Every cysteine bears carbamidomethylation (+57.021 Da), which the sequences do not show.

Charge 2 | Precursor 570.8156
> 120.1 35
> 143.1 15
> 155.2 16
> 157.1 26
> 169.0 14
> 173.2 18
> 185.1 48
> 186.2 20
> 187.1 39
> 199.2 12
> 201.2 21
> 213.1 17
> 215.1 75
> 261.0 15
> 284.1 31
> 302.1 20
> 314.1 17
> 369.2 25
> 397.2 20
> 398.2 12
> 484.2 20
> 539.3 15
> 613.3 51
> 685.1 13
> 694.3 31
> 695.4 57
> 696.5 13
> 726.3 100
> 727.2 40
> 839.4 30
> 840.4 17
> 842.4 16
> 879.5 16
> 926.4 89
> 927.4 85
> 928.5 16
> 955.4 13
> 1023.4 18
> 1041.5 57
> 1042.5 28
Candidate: VDSLLESLEK(+8), 99%
Modified residues: a heavy SILAC label on K10
Calculated mass: 1139.6165 Da
Precursor mass error: +0.1 ppm
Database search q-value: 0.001
Observed mass: 1139.617 Da
Residues the ladder does not order: none
Matched peaks: y_1 at 155.2, y_2 at 284.1, y_3 at 397.2, y_4 at 484.2, y_5 at 613.3, y_6 at 726.3, y_8 at 926.4, y_9 at 1041.5, b_2 at 215.1, b_3 at 302.1, y_9-H2O at 1023.4, a_2 at 187.1, y_7 or b_8-H2O at 839.4, y_6 iso1 at 727.2, y_9 iso1 at 1042.5

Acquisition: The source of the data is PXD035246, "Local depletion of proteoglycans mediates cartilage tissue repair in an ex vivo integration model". The sample is from Sus scrofa domesticus. Sample details: material: articular cartilage explant; medium: SILAC DMEM with 10% dialyzed FBS, heavy arginine and lysine. The proteins had been digested by trypsin. Acquisition: HCD on Orbitrap Fusion Lumos. Fragment tolerance: 0.5 m/z.